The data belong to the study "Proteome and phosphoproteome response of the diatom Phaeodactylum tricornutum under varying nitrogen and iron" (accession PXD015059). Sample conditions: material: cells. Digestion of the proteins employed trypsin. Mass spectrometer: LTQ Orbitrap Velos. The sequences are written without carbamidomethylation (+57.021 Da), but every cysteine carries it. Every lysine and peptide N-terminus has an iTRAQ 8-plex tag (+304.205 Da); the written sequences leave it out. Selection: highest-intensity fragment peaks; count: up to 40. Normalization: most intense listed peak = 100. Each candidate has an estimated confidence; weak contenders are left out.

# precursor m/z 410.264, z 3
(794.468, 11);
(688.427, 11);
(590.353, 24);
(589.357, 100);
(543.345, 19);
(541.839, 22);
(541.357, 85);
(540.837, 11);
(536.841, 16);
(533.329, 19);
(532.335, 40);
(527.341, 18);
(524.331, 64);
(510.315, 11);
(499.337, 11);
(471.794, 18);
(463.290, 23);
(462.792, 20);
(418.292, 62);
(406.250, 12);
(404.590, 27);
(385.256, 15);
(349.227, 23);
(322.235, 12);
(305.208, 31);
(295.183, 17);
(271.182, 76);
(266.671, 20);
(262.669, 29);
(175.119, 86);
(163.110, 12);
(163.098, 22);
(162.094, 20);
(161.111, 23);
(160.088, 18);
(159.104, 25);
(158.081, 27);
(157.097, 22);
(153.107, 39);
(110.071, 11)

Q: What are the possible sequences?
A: {"INGVPLRR": "almost certain, 99%"}

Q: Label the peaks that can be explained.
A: 157.097 GV internal | 175.119 y1 | 262.669 y4-NH3++ | 271.182 y4++ | 349.227 y6++ | 404.590 precursor-NH3+++ | 406.250 y7++ | 418.292 b1 | 524.331 y4-NH3 | 532.335 b2 | 541.357 y4 | 589.357 b3 | 688.427 b4 | 794.468 y7-NH3

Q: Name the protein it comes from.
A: 60S ribosomal protein L6 (PTTT1_LOCUS46281, A0A8J9TCI9), residues 87 to 94.

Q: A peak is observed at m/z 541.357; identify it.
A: At m/z 541.357: y4, corresponding to the last 4 residues (PLRR), charge 1+.

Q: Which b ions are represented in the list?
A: b1, b2, b3 and b4.